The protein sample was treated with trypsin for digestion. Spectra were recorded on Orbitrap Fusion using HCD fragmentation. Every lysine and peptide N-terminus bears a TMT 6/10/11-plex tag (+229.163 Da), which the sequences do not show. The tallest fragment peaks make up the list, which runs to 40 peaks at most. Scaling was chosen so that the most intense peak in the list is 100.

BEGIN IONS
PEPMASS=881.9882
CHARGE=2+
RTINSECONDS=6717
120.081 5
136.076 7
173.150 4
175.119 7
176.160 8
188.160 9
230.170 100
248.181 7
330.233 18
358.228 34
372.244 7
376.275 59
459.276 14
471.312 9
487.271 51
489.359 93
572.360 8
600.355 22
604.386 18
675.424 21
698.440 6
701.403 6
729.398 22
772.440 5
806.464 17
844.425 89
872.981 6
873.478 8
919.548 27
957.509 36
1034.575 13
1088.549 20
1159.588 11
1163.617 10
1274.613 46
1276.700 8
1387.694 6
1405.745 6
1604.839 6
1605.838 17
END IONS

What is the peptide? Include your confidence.
#1 QELEDLMADIK, probability 0.99

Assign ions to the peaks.
376.275 (y1); 489.359 (y2); 604.386 (y3); 675.424 (y4); 806.464 (y5); 919.548 (y6); 1034.575 (y7); 1163.617 (y8); 1276.700 (y9); 1405.745 (y10); 358.228 (b1); 487.271 (b2); 600.355 (b3); 729.398 (b4); 844.425 (b5); 957.509 (b6); 1088.549 (b7); 1159.588 (b8); 1274.613 (b9); 1387.694 (b10); 330.233 (a1); 459.276 (a2); 572.360 (a3); 701.403 (a4); 872.981 (parent-H2O++); 873.478 (parent-NH3++); 230.170 (intact tag)